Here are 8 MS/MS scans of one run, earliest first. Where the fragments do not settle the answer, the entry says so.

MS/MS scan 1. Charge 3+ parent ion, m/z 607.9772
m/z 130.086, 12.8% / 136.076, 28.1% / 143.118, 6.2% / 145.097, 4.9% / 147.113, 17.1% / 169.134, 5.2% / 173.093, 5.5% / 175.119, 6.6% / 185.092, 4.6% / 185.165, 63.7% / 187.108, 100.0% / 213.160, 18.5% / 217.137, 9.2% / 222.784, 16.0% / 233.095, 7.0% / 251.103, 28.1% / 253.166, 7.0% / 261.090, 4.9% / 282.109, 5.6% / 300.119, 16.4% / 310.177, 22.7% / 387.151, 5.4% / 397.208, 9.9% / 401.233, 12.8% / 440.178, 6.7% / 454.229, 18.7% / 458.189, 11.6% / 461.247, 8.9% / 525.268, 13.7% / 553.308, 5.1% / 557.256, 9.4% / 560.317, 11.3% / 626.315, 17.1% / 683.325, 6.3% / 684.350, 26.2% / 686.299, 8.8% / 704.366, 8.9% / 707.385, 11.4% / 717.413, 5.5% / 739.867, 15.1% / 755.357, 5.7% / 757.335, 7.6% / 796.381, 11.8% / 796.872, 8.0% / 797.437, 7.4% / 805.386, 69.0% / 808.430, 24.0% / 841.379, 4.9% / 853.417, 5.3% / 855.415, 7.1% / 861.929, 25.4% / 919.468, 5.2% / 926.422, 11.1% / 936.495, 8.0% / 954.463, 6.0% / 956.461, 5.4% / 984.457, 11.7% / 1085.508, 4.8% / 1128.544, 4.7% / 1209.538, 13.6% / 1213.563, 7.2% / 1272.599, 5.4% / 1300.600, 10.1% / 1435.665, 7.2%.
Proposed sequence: VLMLRPADGNETAGSYK
Chance of being right: 0.99
Lower-ranked matches: none
Chemical formula: C78H128N22O26S | From protein: transketolase (KK1_031309, A0A151RWZ7)
Marked peaks:
m/z 130.086, 12.8% (y(1)-NH3) / 136.076, 28.1% (imm(Y)) / 143.118, 6.2% (unassigned) / 145.097, 4.9% (int(TA-CO)) / 147.113, 17.1% (y(1)) / 169.134, 5.2% (unassigned) / 173.093, 5.5% (int(TA)) / 175.119, 6.6% (unassigned) / 185.092, 4.6% (unassigned) / 185.165, 63.7% (a(2)) / 187.108, 100.0% (unassigned) / 213.160, 18.5% (b(2)) / 217.137, 9.2% (unassigned) / 222.784, 16.0% (unassigned) / 233.095, 7.0% (unassigned) / 251.103, 28.1% (int(SY)) / 253.166, 7.0% (unassigned) / 261.090, 4.9% (unassigned) / 282.109, 5.6% (unassigned) / 300.119, 16.4% (unassigned) / 310.177, 22.7% (y(2)) / 387.151, 5.4% (unassigned) / 397.208, 9.9% (y(3)) / 401.233, 12.8% (int(MLR)) / 440.178, 6.7% (unassigned) / 454.229, 18.7% (y(4)) / 458.189, 11.6% (unassigned) / 461.247, 8.9% (unassigned) / 525.268, 13.7% (y(5)) / 553.308, 5.1% (unassigned) / 557.256, 9.4% (unassigned) / 560.317, 11.3% (unassigned) / 626.315, 17.1% (y(6)) / 683.325, 6.3% (y(13)²⁺) / 684.350, 26.2% (unassigned) / 686.299, 8.8% (unassigned) / 704.366, 8.9% (unassigned) / 707.385, 11.4% (unassigned) / 717.413, 5.5% (unassigned) / 739.867, 15.1% (y(14)²⁺) / 755.357, 5.7% (y(7)) / 757.335, 7.6% (unassigned) / 796.381, 11.8% (y(15)-H2O²⁺) / 796.872, 8.0% (y(15)-NH3²⁺) / 797.437, 7.4% (unassigned) / 805.386, 69.0% (y(15)²⁺) / 808.430, 24.0% (unassigned) / 841.379, 4.9% (unassigned) / 853.417, 5.3% (y(16)-NH3²⁺) / 855.415, 7.1% (unassigned) / 861.929, 25.4% (y(16)²⁺) / 919.468, 5.2% (unassigned) / 926.422, 11.1% (y(9)) / 936.495, 8.0% (b(9)-NH3) / 954.463, 6.0% (unassigned) / 956.461, 5.4% (unassigned) / 984.457, 11.7% (unassigned) / 1085.508, 4.8% (unassigned) / 1128.544, 4.7% (unassigned) / 1209.538, 13.6% (y(12)) / 1213.563, 7.2% (unassigned) / 1272.599, 5.4% (unassigned) / 1300.600, 10.1% (unassigned) / 1435.665, 7.2% (unassigned).

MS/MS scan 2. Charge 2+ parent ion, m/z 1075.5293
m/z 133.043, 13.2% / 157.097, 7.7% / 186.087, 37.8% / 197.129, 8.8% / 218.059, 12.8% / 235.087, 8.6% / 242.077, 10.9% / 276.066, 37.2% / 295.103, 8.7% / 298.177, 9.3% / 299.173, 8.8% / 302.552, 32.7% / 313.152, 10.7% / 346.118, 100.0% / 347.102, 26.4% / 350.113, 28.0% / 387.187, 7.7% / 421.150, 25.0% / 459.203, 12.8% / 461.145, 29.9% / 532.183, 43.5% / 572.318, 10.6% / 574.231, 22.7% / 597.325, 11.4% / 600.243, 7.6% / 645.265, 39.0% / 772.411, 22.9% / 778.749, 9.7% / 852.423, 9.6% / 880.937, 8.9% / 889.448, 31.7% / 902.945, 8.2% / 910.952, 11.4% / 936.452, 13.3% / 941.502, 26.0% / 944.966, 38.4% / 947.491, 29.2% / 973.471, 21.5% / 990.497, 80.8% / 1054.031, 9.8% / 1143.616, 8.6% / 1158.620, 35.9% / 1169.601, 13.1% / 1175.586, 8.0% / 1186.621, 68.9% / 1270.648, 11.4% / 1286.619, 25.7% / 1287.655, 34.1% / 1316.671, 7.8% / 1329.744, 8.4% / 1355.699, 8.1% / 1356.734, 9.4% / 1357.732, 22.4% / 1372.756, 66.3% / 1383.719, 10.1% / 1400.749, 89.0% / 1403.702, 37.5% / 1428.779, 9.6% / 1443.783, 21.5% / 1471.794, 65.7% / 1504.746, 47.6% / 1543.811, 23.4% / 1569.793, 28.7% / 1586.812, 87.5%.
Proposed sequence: VGSSSGK(+43.01)TSRPVTIADC(+57.02)GQLS
Chance of being right: 0.90
Lower-ranked matches: none
Chemical formula: C86H148N28O34S | From protein: Peptidyl-prolyl cis-trans isomerase (KK1_039023, A0A151RAJ7)
Marked peaks:
m/z 133.043, 13.2% (imm(C(cam))) / 157.097, 7.7% (b(2)) / 186.087, 37.8% (int(GQ)) / 197.129, 8.8% (int(PV)) / 218.059, 12.8% (int(C(+57.02)G)) / 235.087, 8.6% (unassigned) / 242.077, 10.9% (unassigned) / 276.066, 37.2% (int(DC(+57.02))) / 295.103, 8.7% (unassigned) / 298.177, 9.3% (int(PVT)) / 299.173, 8.8% (int(GQL)) / 302.552, 32.7% (unassigned) / 313.152, 10.7% (b(4)-H2O) / 346.118, 100.0% (int(C(+57.02)GQ)) / 347.102, 26.4% (int(ADC(+57.02))) / 350.113, 28.0% (unassigned) / 387.187, 7.7% (y(4)-NH3) / 421.150, 25.0% (unassigned) / 459.203, 12.8% (int(C(+57.02)GQL)) / 461.145, 29.9% (int(DC(+57.02)GQ)) / 532.183, 43.5% (unassigned) / 572.318, 10.6% (unassigned) / 574.231, 22.7% (unassigned) / 597.325, 11.4% (int(PVTIAD)) / 600.243, 7.6% (unassigned) / 645.265, 39.0% (unassigned) / 772.411, 22.9% (unassigned) / 778.749, 9.7% (unassigned) / 852.423, 9.6% (unassigned) / 880.937, 8.9% (unassigned) / 889.448, 31.7% (unassigned) / 902.945, 8.2% (unassigned) / 910.952, 11.4% (unassigned) / 936.452, 13.3% (unassigned) / 941.502, 26.0% (unassigned) / 944.966, 38.4% (y(18)-H2O²⁺) / 947.491, 29.2% (unassigned) / 973.471, 21.5% (b(10)-NH3) / 990.497, 80.8% (b(10)) / 1054.031, 9.8% (unassigned) / 1143.616, 8.6% (unassigned) / 1158.620, 35.9% (a(12)) / 1169.601, 13.1% (b(12)-NH3) / 1175.586, 8.0% (unassigned) / 1186.621, 68.9% (b(12)) / 1270.648, 11.4% (b(13)-NH3) / 1286.619, 25.7% (unassigned) / 1287.655, 34.1% (b(13)) / 1316.671, 7.8% (y(12)) / 1329.744, 8.4% (unassigned) / 1355.699, 8.1% (unassigned) / 1356.734, 9.4% (unassigned) / 1357.732, 22.4% (unassigned) / 1372.756, 66.3% (a(14)) / 1383.719, 10.1% (b(14)-NH3) / 1400.749, 89.0% (b(14)) / 1403.702, 37.5% (y(13)) / 1428.779, 9.6% (unassigned) / 1443.783, 21.5% (unassigned) / 1471.794, 65.7% (b(15)) / 1504.746, 47.6% (y(14)) / 1543.811, 23.4% (unassigned) / 1569.793, 28.7% (b(16)-NH3) / 1586.812, 87.5% (b(16)).

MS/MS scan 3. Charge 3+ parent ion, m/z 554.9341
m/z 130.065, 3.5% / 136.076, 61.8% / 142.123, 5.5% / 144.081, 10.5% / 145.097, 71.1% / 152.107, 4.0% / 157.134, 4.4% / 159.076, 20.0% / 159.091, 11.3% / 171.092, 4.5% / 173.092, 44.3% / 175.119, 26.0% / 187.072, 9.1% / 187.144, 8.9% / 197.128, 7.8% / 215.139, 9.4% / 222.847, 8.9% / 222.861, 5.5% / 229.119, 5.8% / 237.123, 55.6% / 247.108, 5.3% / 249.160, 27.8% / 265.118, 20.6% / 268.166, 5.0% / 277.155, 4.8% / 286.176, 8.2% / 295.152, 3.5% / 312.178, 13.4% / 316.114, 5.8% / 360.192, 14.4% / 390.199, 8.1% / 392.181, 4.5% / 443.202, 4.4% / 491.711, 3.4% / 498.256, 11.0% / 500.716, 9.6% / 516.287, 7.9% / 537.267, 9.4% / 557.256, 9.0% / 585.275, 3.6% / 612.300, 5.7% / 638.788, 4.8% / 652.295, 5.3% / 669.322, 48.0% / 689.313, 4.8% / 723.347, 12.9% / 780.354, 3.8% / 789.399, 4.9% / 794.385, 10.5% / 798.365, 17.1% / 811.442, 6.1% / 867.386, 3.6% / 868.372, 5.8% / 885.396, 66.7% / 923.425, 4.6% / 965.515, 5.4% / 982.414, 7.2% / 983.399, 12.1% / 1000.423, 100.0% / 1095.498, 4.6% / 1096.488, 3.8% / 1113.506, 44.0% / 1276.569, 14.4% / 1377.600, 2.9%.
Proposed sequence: unassigned

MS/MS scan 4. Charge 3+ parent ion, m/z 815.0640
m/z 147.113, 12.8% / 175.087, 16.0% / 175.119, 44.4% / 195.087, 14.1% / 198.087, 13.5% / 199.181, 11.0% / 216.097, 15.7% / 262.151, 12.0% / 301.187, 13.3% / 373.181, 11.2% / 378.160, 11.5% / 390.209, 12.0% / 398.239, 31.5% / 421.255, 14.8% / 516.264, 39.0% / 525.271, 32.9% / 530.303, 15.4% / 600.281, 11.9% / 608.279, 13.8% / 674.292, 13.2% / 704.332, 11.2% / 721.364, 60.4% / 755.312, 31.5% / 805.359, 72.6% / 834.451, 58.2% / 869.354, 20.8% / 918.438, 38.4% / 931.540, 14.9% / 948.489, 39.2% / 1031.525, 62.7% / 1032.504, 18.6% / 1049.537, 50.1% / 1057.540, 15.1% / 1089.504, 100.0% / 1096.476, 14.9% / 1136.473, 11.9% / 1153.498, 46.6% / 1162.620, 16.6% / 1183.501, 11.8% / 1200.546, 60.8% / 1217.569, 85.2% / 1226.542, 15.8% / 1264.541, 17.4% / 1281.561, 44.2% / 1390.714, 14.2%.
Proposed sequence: LLGHNGEINTIQGNLNW(+31.99)M(+15.99)QSR
Chance of being right: 0.90
Lower-ranked matches: none
Chemical formula: C102H163N33O35S | From protein: glutamate synthase (ferredoxin) (KK1_032080, A0A151RUY7)
Marked peaks:
m/z 147.113, 12.8% (unassigned) / 175.087, 16.0% (unassigned) / 175.119, 44.4% (y(1)) / 195.087, 14.1% (int(GH)) / 198.087, 13.5% (int(NT-H2O)) / 199.181, 11.0% (a(2)) / 216.097, 15.7% (int(NT)) / 262.151, 12.0% (y(2)) / 301.187, 13.3% (unassigned) / 373.181, 11.2% (y(3)-NH3) / 378.160, 11.5% (y(5)²⁺) / 390.209, 12.0% (y(3)) / 398.239, 31.5% (unassigned) / 421.255, 14.8% (b(4)) / 516.264, 39.0% (b(10)-H2O²⁺) / 525.271, 32.9% (b(10)²⁺) / 530.303, 15.4% (unassigned) / 600.281, 11.9% (unassigned) / 608.279, 13.8% (unassigned) / 674.292, 13.2% (unassigned) / 704.332, 11.2% (b(7)-NH3) / 721.364, 60.4% (b(7)) / 755.312, 31.5% (y(5)) / 805.359, 72.6% (y(6)-CH4SO) / 834.451, 58.2% (b(8)) / 869.354, 20.8% (y(6)) / 918.438, 38.4% (y(7)-CH4SO) / 931.540, 14.9% (unassigned) / 948.489, 39.2% (b(9)) / 1031.525, 62.7% (b(10)-H2O) / 1032.504, 18.6% (b(10)-NH3) / 1049.537, 50.1% (b(10)) / 1057.540, 15.1% (unassigned) / 1089.504, 100.0% (y(9)-CH4SO) / 1096.476, 14.9% (y(8)) / 1136.473, 11.9% (y(9)-NH3) / 1153.498, 46.6% (y(9)) / 1162.620, 16.6% (b(11)) / 1183.501, 11.8% (unassigned) / 1200.546, 60.8% (unassigned) / 1217.569, 85.2% (y(10)-CH4SO) / 1226.542, 15.8% (unassigned) / 1264.541, 17.4% (y(10)-NH3) / 1281.561, 44.2% (y(10)) / 1390.714, 14.2% (unassigned).

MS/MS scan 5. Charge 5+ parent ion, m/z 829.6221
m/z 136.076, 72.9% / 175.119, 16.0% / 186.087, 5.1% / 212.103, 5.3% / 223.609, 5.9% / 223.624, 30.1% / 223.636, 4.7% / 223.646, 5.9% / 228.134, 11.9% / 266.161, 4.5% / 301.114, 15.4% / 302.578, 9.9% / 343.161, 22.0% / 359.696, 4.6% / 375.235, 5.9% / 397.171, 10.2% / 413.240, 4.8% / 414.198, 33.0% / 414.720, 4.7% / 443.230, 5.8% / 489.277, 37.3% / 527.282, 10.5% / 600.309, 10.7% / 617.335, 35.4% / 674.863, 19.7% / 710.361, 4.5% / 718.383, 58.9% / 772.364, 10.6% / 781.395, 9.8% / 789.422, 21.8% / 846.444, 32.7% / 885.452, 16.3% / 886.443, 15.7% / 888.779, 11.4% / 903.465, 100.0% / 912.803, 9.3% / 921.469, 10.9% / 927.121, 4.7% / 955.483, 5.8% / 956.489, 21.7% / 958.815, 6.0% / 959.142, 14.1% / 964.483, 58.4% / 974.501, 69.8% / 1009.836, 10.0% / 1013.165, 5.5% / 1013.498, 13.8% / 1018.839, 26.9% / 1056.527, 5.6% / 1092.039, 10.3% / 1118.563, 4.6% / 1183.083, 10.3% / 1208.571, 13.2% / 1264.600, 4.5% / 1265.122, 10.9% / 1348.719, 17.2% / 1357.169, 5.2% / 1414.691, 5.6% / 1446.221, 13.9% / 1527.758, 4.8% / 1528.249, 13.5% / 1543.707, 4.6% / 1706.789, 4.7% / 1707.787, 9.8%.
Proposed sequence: LNDAILAEDKHKPMYEELANRPNVEYIAGGATQNSIR picked at isotope +3
Chance of being right: 0.95
Lower-ranked matches: none
Chemical formula: C179H286N52O59S | From protein: Adenosine kinase (KK1_013312, A0A151TIV7)
Marked peaks:
m/z 136.076, 72.9% (imm(Y)) / 175.119, 16.0% (y(1)) / 186.087, 5.1% (int(AN)) / 212.103, 5.3% (int(PN)) / 223.609, 5.9% (unassigned) / 223.624, 30.1% (unassigned) / 223.636, 4.7% (unassigned) / 223.646, 5.9% (unassigned) / 228.134, 11.9% (b(2)) / 266.161, 4.5% (int(KH)) / 301.114, 15.4% (int(NDA)) / 302.578, 9.9% (unassigned) / 343.161, 22.0% (b(3)) / 359.696, 4.6% (y(6)²⁺) / 375.235, 5.9% (y(3)) / 397.171, 10.2% (b(4)-NH3) / 413.240, 4.8% (int(DAIL)) / 414.198, 33.0% (b(4)) / 414.720, 4.7% (y(8)-H2O²⁺) / 443.230, 5.8% (y(9)-H2O²⁺) / 489.277, 37.3% (y(4)) / 527.282, 10.5% (b(5)) / 600.309, 10.7% (y(5)-NH3) / 617.335, 35.4% (y(5)) / 674.863, 19.7% (b(12)²⁺) / 710.361, 4.5% (unassigned) / 718.383, 58.9% (y(6)) / 772.364, 10.6% (unassigned) / 781.395, 9.8% (unassigned) / 789.422, 21.8% (y(7)) / 846.444, 32.7% (y(8)) / 885.452, 16.3% (y(9)-H2O) / 886.443, 15.7% (y(9)-NH3) / 888.779, 11.4% (unassigned) / 903.465, 100.0% (y(9)) / 912.803, 9.3% (unassigned) / 921.469, 10.9% (b(24)³⁺) / 927.121, 4.7% (unassigned) / 955.483, 5.8% (unassigned) / 956.489, 21.7% (y(10)-H2O) / 958.815, 6.0% (unassigned) / 959.142, 14.1% (unassigned) / 964.483, 58.4% (b(25)³⁺) / 974.501, 69.8% (y(10)) / 1009.836, 10.0% (unassigned) / 1013.165, 5.5% (unassigned) / 1013.498, 13.8% (unassigned) / 1018.839, 26.9% (b(26)³⁺) / 1056.527, 5.6% (b(27)³⁺) / 1092.039, 10.3% (unassigned) / 1118.563, 4.6% (unassigned) / 1183.083, 10.3% (unassigned) / 1208.571, 13.2% (unassigned) / 1264.600, 4.5% (unassigned) / 1265.122, 10.9% (unassigned) / 1348.719, 17.2% (b(12)) / 1357.169, 5.2% (unassigned) / 1414.691, 5.6% (unassigned) / 1446.221, 13.9% (b(25)²⁺) / 1527.758, 4.8% (b(26)²⁺) / 1528.249, 13.5% (b(26)²⁺ M+1) / 1543.707, 4.6% (unassigned) / 1706.789, 4.7% (unassigned) / 1707.787, 9.8% (unassigned).

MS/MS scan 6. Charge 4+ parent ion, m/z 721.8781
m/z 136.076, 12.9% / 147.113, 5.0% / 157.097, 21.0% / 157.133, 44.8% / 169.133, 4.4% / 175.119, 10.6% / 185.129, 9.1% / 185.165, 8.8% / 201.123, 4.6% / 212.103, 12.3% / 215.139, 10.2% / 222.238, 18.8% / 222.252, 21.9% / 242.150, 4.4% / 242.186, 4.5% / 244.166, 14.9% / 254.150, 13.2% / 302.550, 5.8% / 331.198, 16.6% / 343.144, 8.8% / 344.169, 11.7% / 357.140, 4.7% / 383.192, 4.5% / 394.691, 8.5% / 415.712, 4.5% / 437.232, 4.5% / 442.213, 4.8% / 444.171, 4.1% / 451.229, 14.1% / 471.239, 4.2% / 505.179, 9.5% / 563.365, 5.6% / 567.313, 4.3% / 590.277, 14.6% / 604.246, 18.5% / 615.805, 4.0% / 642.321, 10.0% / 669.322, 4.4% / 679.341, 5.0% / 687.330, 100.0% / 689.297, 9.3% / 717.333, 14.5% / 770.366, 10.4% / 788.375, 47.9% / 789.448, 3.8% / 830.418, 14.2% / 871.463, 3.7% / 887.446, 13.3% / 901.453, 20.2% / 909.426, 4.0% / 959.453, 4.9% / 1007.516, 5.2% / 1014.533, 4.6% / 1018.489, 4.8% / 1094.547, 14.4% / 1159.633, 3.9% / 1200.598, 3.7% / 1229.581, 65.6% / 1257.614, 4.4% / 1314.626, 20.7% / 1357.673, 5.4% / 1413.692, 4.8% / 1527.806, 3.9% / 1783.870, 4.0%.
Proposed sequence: ALN(+0.98)DHHVLLEGTLLKPNMVTPGSDSPK
Chance of being right: 0.90
Lower-ranked matches: none
Chemical formula: C126H206N34O41S | From protein: Fructose-bisphosphate aldolase (KK1_042361, A0A151R1P9)
Marked peaks:
m/z 136.076, 12.9% (unassigned) / 147.113, 5.0% (y(1)) / 157.097, 21.0% (y(3)-H2O²⁺) / 157.133, 44.8% (a(2)) / 169.133, 4.4% (unassigned) / 175.119, 10.6% (unassigned) / 185.129, 9.1% (b(2)) / 185.165, 8.8% (unassigned) / 201.123, 4.6% (int(VT)) / 212.103, 12.3% (int(PN)) / 215.139, 10.2% (int(TL)) / 222.238, 18.8% (unassigned) / 222.252, 21.9% (unassigned) / 242.150, 4.4% (unassigned) / 242.186, 4.5% (int(LK)) / 244.166, 14.9% (y(2)) / 254.150, 13.2% (unassigned) / 302.550, 5.8% (unassigned) / 331.198, 16.6% (y(3)) / 343.144, 8.8% (int(PNM)) / 344.169, 11.7% (y(7)²⁺) / 357.140, 4.7% (int(PGSD)) / 383.192, 4.5% (unassigned) / 394.691, 8.5% (b(7)²⁺) / 415.712, 4.5% (unassigned) / 437.232, 4.5% (unassigned) / 442.213, 4.8% (int(PNMV)) / 444.171, 4.1% (int(PGSDS)) / 451.229, 14.1% (b(8)²⁺) / 471.239, 4.2% (int(KPNM)) / 505.179, 9.5% (int(N(+0.98)DHH)) / 563.365, 5.6% (unassigned) / 567.313, 4.3% (unassigned) / 590.277, 14.6% (y(6)) / 604.246, 18.5% (unassigned) / 615.805, 4.0% (unassigned) / 642.321, 10.0% (b(12)-H2O²⁺) / 669.322, 4.4% (y(7)-H2O) / 679.341, 5.0% (y(13)²⁺) / 687.330, 100.0% (y(7)) / 689.297, 9.3% (b(6)) / 717.333, 14.5% (unassigned) / 770.366, 10.4% (b(7)-H2O) / 788.375, 47.9% (b(7)) / 789.448, 3.8% (unassigned) / 830.418, 14.2% (unassigned) / 871.463, 3.7% (y(17)²⁺) / 887.446, 13.3% (y(9)) / 901.453, 20.2% (b(8)) / 909.426, 4.0% (unassigned) / 959.453, 4.9% (unassigned) / 1007.516, 5.2% (unassigned) / 1014.533, 4.6% (b(9)) / 1018.489, 4.8% (y(10)) / 1094.547, 14.4% (unassigned) / 1159.633, 3.9% (unassigned) / 1200.598, 3.7% (b(11)) / 1229.581, 65.6% (y(12)) / 1257.614, 4.4% (unassigned) / 1314.626, 20.7% (unassigned) / 1357.673, 5.4% (y(13)) / 1413.692, 4.8% (unassigned) / 1527.806, 3.9% (b(14)) / 1783.870, 4.0% (unassigned).

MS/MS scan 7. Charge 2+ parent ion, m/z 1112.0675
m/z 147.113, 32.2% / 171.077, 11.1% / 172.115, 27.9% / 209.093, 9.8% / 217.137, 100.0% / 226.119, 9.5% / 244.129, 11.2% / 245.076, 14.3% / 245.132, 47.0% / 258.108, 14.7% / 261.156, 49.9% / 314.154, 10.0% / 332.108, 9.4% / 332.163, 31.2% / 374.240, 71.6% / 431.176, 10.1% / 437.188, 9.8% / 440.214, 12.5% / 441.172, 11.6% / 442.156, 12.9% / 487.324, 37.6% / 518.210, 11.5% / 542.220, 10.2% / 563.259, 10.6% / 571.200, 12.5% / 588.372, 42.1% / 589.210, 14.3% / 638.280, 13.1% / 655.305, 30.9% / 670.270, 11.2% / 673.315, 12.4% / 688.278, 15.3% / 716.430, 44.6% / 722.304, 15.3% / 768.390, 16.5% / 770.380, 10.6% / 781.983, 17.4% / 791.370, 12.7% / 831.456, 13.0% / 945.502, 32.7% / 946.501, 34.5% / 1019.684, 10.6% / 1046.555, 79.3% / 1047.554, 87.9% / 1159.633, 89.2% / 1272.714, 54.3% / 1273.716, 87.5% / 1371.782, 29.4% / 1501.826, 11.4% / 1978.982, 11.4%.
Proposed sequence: MISTSSDEVIITNDGATILNK picked at isotope +1
Chance of being right: 0.99
Lower-ranked matches: none
Chemical formula: C93H160N24O36S | From protein: T-complex protein 1 subunit delta (KK1_015964, A0A151T361)
Marked peaks:
m/z 147.113, 32.2% (y(1)) / 171.077, 11.1% (unassigned) / 172.115, 27.9% (unassigned) / 209.093, 9.8% (unassigned) / 217.137, 100.0% (a(2)) / 226.119, 9.5% (unassigned) / 244.129, 11.2% (y(2)-NH3) / 245.076, 14.3% (int(DE)) / 245.132, 47.0% (b(2)) / 258.108, 14.7% (unassigned) / 261.156, 49.9% (y(2)) / 314.154, 10.0% (b(3)-H2O) / 332.108, 9.4% (int(SDE)) / 332.163, 31.2% (b(3)) / 374.240, 71.6% (y(3)) / 431.176, 10.1% (int(SDEV)) / 437.188, 9.8% (unassigned) / 440.214, 12.5% (unassigned) / 441.172, 11.6% (unassigned) / 442.156, 12.9% (unassigned) / 487.324, 37.6% (y(4)) / 518.210, 11.5% (unassigned) / 542.220, 10.2% (unassigned) / 563.259, 10.6% (unassigned) / 571.200, 12.5% (unassigned) / 588.372, 42.1% (y(5)) / 589.210, 14.3% (unassigned) / 638.280, 13.1% (unassigned) / 655.305, 30.9% (unassigned) / 670.270, 11.2% (unassigned) / 673.315, 12.4% (unassigned) / 688.278, 15.3% (unassigned) / 716.430, 44.6% (y(7)) / 722.304, 15.3% (b(7)) / 768.390, 16.5% (unassigned) / 770.380, 10.6% (unassigned) / 781.983, 17.4% (unassigned) / 791.370, 12.7% (unassigned) / 831.456, 13.0% (y(8)) / 945.502, 32.7% (y(9)) / 946.501, 34.5% (y(9) M+1) / 1019.684, 10.6% (unassigned) / 1046.555, 79.3% (y(10)) / 1047.554, 87.9% (y(10) M+1) / 1159.633, 89.2% (y(11)) / 1272.714, 54.3% (y(12)) / 1273.716, 87.5% (y(12) M+1) / 1371.782, 29.4% (y(13)) / 1501.826, 11.4% (unassigned) / 1978.982, 11.4% (unassigned).

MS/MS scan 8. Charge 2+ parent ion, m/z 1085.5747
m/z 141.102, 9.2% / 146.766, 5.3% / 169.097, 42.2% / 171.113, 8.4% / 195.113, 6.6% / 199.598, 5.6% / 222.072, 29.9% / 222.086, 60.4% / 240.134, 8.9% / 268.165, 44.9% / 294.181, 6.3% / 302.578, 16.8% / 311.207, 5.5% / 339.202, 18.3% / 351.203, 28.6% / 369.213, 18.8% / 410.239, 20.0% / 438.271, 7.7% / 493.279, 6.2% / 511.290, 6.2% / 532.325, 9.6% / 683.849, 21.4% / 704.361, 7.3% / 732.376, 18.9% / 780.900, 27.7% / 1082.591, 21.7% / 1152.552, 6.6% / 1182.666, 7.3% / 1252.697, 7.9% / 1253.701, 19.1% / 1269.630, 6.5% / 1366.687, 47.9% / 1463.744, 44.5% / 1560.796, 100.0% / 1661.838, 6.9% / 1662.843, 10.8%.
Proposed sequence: VAAPAVTPPPPSLDFETSVFK
Chance of being right: 0.90
Lower-ranked matches: none
Chemical formula: C102H156N22O30 | From protein: Ketol-acid reductoisomerase, chloroplastic (KK1_028645, A0A151S497)
Marked peaks:
m/z 141.102, 9.2% (int(AP-CO)) / 146.766, 5.3% (unassigned) / 169.097, 42.2% (int(AP)) / 171.113, 8.4% (b(2)) / 195.113, 6.6% (int(PP)) / 199.598, 5.6% (unassigned) / 222.072, 29.9% (unassigned) / 222.086, 60.4% (unassigned) / 240.134, 8.9% (int(AAP)) / 268.165, 44.9% (int(PAV)) / 294.181, 6.3% (y(2)) / 302.578, 16.8% (unassigned) / 311.207, 5.5% (a(4)) / 339.202, 18.3% (b(4)) / 351.203, 28.6% (unassigned) / 369.213, 18.8% (int(PAVT)) / 410.239, 20.0% (b(5)) / 438.271, 7.7% (unassigned) / 493.279, 6.2% (unassigned) / 511.290, 6.2% (unassigned) / 532.325, 9.6% (unassigned) / 683.849, 21.4% (y(12)²⁺) / 704.361, 7.3% (unassigned) / 732.376, 18.9% (y(13)²⁺) / 780.900, 27.7% (y(14)²⁺) / 1082.591, 21.7% (unassigned) / 1152.552, 6.6% (unassigned) / 1182.666, 7.3% (unassigned) / 1252.697, 7.9% (unassigned) / 1253.701, 19.1% (unassigned) / 1269.630, 6.5% (y(11)) / 1366.687, 47.9% (y(12)) / 1463.744, 44.5% (y(13)) / 1560.796, 100.0% (y(14)) / 1661.838, 6.9% (y(15)) / 1662.843, 10.8% (y(15) M+1).

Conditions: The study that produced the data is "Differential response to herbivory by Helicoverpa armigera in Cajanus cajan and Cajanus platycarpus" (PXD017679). The sample material stems from Cajanus cajan. For digestion, trypsin was used. Instrument used: Q Exactive HF.